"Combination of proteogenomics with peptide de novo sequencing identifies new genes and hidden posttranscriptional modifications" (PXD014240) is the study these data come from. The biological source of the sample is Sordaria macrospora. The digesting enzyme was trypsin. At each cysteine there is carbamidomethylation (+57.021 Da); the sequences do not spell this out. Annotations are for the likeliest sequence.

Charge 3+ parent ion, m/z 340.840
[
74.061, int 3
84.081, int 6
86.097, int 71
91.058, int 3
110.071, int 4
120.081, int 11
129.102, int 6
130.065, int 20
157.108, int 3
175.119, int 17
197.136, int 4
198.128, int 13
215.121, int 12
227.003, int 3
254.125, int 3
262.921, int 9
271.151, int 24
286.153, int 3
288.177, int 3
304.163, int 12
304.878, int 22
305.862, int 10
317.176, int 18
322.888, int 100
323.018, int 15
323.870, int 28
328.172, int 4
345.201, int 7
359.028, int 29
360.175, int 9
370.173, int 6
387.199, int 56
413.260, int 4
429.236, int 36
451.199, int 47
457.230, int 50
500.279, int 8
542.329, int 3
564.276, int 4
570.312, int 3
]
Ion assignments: y1 +R at 175.119, y2 +E at 304.163, y3 +M(+15.99) at 451.199, y4 +I at 564.276, b2 +RN at 271.151, b3 +W at 457.230, b4 +I at 570.312, y1-H2O at 157.108, y2-H2O at 286.153, y3-CH4SO at 387.199, y4-CH4SO at 500.279, b2-NH3 at 254.125, a3 at 429.236, L/I immonium at 86.097
Assignment: RNWIM(+15.99)ER
Estimated probability: 0.99
PTMs: oxidation on M5; Formula: C43H69N15O12S; Monoisotopic mass: 1019.4971 Da; Share of listed intensity explained: 49%; Bond coverage: 5 of 6; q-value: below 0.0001; Source protein: Glutamine synthetase (SMACR_07837, A0A8S8ZSJ5); Residues: 893-899; Organism: Sordaria macrospora; Precursor neutral mass: 1019.498 Da; Order taken from the database: R1-N2